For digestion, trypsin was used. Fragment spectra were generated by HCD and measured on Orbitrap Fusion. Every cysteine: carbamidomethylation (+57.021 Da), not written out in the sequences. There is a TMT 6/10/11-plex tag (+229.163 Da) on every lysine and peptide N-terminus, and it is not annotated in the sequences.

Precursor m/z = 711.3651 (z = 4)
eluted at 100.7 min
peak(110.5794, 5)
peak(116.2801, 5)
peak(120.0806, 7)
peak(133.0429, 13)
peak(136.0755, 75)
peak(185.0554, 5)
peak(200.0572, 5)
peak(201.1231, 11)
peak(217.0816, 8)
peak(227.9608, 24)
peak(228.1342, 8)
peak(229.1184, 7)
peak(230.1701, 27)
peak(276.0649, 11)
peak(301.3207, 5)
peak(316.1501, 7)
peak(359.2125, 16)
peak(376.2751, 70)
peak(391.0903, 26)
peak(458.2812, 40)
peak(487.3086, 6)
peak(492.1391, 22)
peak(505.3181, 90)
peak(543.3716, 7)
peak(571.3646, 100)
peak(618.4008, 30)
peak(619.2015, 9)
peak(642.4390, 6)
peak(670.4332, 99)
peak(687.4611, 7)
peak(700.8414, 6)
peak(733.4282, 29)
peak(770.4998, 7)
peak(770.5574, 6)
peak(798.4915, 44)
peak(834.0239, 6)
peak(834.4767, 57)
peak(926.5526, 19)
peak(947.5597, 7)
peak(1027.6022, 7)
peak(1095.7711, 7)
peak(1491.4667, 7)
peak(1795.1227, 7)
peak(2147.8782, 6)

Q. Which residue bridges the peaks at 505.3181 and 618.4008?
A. A gap of 113.0827 fits leucine or isoleucine (L/I), residue mass 113.0841.

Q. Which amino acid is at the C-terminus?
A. K, that is, lysine.

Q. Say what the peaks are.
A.
ion	m/z
y1 +K	376.2751
y2 +E	505.3181
y3 +L	618.4008
y4 +D	733.4282
y5 +T	834.4767
y6 +I	947.5597
b1 +E	359.2125
b2 +V	458.2812
b3 +L	571.3646
b4 +V	670.4332
b5 +Q	798.4915
b6 +Q	926.5526
b7 +T	1027.6022
y2-H2O	487.3086
a3	543.3716
a4	642.4390
a5	770.4998
internal-DI-CO	201.1231
internal-TD	217.0816
internal-VQ	228.1342
internal-DI	229.1184
internal-CD	276.0649
internal-IDS	316.1501
internal-CDD	391.0903
internal-TCDD	492.1391
imm. C(cam)	133.0429
imm. Y	136.0755
cleaved tag	230.1701

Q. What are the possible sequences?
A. EVLVQQTCDDIDSYITDLEK [99%]